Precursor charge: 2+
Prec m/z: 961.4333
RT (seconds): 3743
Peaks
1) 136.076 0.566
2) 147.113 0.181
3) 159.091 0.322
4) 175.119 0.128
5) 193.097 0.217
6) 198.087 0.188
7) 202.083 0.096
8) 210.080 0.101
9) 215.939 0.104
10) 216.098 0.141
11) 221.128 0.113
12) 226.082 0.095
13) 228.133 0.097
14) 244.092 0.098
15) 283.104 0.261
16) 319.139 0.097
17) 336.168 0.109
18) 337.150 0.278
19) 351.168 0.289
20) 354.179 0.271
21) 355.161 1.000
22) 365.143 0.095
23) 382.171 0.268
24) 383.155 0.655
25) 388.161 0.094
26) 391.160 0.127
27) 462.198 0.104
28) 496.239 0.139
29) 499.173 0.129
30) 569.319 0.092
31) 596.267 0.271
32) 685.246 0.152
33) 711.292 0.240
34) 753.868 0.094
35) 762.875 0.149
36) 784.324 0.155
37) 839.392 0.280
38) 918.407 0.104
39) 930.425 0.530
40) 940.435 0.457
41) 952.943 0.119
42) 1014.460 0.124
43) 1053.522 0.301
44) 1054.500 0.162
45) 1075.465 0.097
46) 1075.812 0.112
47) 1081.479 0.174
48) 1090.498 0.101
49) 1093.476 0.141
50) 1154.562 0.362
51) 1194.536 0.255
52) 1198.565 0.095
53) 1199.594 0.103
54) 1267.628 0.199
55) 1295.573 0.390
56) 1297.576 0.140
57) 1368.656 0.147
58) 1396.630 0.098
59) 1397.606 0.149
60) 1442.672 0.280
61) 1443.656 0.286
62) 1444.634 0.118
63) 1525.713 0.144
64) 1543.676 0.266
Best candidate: no confident match
Neutral mass: 1920.852 Da

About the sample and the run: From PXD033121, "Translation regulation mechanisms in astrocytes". The analysed material came from Mus musculus. The digesting enzyme was trypsin. Fragment spectra were generated by HCD and measured on Q Exactive HF.